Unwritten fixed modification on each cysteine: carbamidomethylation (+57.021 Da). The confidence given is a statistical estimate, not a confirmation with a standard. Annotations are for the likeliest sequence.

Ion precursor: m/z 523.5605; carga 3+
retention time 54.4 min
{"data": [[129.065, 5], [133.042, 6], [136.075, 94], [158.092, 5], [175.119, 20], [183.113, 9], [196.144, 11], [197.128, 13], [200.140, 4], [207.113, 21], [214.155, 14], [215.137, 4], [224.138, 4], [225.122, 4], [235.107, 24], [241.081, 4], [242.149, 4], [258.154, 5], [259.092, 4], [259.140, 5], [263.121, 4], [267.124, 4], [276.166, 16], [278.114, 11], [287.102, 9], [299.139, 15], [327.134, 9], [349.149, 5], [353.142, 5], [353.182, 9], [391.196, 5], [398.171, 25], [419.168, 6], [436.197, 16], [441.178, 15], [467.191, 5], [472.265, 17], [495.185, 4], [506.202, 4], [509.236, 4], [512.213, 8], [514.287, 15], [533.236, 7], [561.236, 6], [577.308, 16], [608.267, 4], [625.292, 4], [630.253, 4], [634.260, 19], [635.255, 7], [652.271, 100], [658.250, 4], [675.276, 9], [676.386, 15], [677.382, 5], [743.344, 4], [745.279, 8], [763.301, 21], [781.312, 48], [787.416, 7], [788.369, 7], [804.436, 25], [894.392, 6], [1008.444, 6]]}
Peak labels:
  175.12 y1+ +R
  276.17 y2+ +T
  436.20 y3+ +C
  652.27 y5+ +ES
  781.31 y6+ +E
  894.39 y7+ +L
  1008.44 y8+ +N
  235.11 b2+ +YA
  398.17 b3+ +Y
  561.24 b4+ +Y
  675.28 b5+ +N
  158.09 y1-NH3+
  258.15 y2-H2O+
  259.14 y2-NH3+
  419.17 y3-NH3+
  506.20 y4-NH3+
  634.26 y5-H2O+
  763.30 y6-H2O+
  658.25 b5-NH3+
  207.11 a2+
  533.24 a4+
  241.08 internal EE-H2O
  259.09 internal EE
  278.11 internal YN
  299.14 internal YY-CO
  327.13 internal YY
  391.20 internal YNL
  441.18 internal YYN
  512.21 internal AYYN
  133.04 Imm-C(cam)
  136.08 Imm-Y
Peptide candidates:
1. YAYYNLEESCTR [99%]
Calculated mass: 1567.6613 Da | Precursor error: -1.0 ppm | Matched intensity: 68% | Bond coverage: 9 of 11 | Protein match: Complement C3 (C3, P01024) | Taxon: Homo sapiens | Observed mass: 1567.660 Da | Peptide ends: one end was not made by the enzyme

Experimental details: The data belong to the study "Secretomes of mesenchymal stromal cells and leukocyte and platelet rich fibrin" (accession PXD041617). Taxonomy: Homo sapiens. Sample conditions: material: L-PRF conditioned medium; extract: conditioned medium, 3 kDa ultrafiltration. Protein digestion was performed with trypsin. Spectra from LTQ Orbitrap Elite, fragmentation method HCD.